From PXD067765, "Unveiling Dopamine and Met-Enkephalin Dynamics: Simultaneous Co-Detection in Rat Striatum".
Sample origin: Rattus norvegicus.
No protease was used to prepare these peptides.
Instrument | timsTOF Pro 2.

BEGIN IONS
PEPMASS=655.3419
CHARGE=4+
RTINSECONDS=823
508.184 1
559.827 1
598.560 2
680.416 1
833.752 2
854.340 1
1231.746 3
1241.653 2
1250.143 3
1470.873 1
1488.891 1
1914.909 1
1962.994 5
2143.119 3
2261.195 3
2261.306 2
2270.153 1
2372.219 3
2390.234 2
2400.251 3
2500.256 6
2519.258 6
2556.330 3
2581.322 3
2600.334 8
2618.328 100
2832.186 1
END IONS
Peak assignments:
559.827 y10^2
1231.746 y11
680.416 y12^2
1488.891 y13
2261.195 y19
2390.234 y20
2519.258 y21
854.340 b7
2143.119 b18
2400.251 b20
1250.143 b21^2
833.752 b21^3
1470.873 y13-H2O
2372.219 y20-H2O
1241.653 b21-NH3^2
2618.328 p
Proposed sequence: VEEHEETFEEKLVSTKKVEKVT
Probability: 0.99
Chemical formula: C115H188N28O41 | Monoisotopic mass: 2617.3487 Da | Matched intensity: 80% | Backbone bonds with an ion: 11 of 21 | Source protein: Neurofilament medium polypeptide (Nefm, P12839) | Location: 813-834 | Observed mass: 2617.338 Da | Residues whose order the peaks leave open: H4-T7, F8-E9, V13-V18, E19-K20